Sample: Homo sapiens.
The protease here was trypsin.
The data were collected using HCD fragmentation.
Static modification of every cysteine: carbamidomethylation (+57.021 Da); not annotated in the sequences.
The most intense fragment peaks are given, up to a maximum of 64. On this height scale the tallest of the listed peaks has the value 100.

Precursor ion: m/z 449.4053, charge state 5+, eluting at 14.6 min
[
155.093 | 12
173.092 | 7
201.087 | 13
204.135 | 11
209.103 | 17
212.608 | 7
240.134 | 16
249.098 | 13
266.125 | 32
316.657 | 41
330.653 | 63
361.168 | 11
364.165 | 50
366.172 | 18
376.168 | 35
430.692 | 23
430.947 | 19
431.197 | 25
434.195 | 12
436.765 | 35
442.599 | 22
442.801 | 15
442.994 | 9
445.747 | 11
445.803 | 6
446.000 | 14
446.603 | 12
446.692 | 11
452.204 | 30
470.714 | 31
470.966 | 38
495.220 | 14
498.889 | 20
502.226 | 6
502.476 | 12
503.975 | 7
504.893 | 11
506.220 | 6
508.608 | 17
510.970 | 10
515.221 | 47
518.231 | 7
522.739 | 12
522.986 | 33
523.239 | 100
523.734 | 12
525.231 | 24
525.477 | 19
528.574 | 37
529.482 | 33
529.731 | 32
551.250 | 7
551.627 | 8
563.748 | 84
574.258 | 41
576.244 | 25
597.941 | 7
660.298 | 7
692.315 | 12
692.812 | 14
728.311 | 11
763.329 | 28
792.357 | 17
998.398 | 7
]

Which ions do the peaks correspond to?
b(4)+ at 523.239 | y(9)++ at 563.748 | b(5)++ at 330.653 | y(3)+ at 364.165 | y(8)++ at 515.221 | y(14)+++ at 574.258 | y(13)+++ at 528.574 | y(9)+++ at 376.168 | b(2)+ at 266.125 | b(3)+ at 452.204 | int PHRCPD at 763.329 | y(5)+ at 576.244 | b(7)++ M+1 at 431.197 | b(7)++ at 430.692 | b(6)++ at 366.172 | y(13)++ at 792.357 | int AH at 209.103 | precursor-NH3^5 at 446.000 | b(8)++ at 495.220 | y(11)++ M+1 at 692.812 | b(2)-NH3+ at 249.098 | int AE at 201.087 | b(3)-H2O+ at 434.195 | y(11)++ at 692.315 | y(7)++ at 446.692 | y(2)+ at 204.135 | y(12)+++ at 504.893 | int AE-CO at 173.092 | b(5)+ at 660.298 | y(15)+++ at 597.941 | int PHRC at 551.250 | precursor-H2O^5 at 445.803 | b(4)-NH3+ at 506.220

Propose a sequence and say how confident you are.
HQWAHAEEKPHRCPDCGK
Conf.: 0.99

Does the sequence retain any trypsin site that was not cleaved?
Missed cleavages: 1; C-terminal to R12.

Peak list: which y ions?
y2, y3, y5, y7, y8, y9, y11, y12, y13, y14 and y15.

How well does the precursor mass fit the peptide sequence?
Theoretical m/z 449.4055; mass error -0.3 ppm.